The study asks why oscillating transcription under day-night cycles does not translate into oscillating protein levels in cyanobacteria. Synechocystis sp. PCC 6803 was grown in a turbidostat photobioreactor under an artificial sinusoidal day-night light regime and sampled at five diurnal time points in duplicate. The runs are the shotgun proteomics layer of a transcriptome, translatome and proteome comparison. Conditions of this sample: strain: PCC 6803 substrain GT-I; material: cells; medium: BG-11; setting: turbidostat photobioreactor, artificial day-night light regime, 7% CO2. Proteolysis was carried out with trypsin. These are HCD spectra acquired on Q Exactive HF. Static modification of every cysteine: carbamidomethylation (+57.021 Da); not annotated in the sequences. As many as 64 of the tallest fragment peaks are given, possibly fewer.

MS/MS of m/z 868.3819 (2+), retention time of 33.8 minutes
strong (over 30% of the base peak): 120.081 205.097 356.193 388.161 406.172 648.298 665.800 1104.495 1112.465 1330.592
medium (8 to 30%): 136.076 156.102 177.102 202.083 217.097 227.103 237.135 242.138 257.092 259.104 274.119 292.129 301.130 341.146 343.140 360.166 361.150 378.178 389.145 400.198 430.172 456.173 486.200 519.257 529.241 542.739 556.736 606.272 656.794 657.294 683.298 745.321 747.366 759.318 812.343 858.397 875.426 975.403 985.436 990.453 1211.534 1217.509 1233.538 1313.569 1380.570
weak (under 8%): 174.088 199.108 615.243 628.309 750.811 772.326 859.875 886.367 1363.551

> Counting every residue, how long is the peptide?
15 residues.

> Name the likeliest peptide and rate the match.
FGSNPENDQVEYHVT
Match confidence: 0.99

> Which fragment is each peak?
mz,ion
1330.59,y11
120.08,F immonium
665.80,y11++
205.10,b2
406.17,b4
356.19,y3
648.30,y5
1104.50,y9
388.16,b4-H2O
292.13,b3
519.26,y4
227.10,internal PE
990.45,y8
430.17,internal EYH
202.08,internal SN
274.12,b3-H2O
747.37,y6
456.17,internal PEND
301.13,internal YH
529.24,internal VEYH
237.14,internal HV
1233.54,y10
136.08,Y immonium
177.10,a2
378.18,a4
400.20,internal YHV
259.10,internal GSN
683.30,internal PENDQV
875.43,y7
759.32,b13++
341.15,internal NPE
1313.57,y11-NH3
389.15,b4-NH3
1217.51,b11
656.79,y11-H2O++
858.40,y7-NH3
486.20,b5-NH3
1380.57,b12
750.81,b13-NH3++
859.88,p-NH3++
199.11,internal PE-CO
1363.55,b12-NH3
174.09,internal SN-CO
615.24,b6-NH3

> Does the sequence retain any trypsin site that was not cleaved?
None present.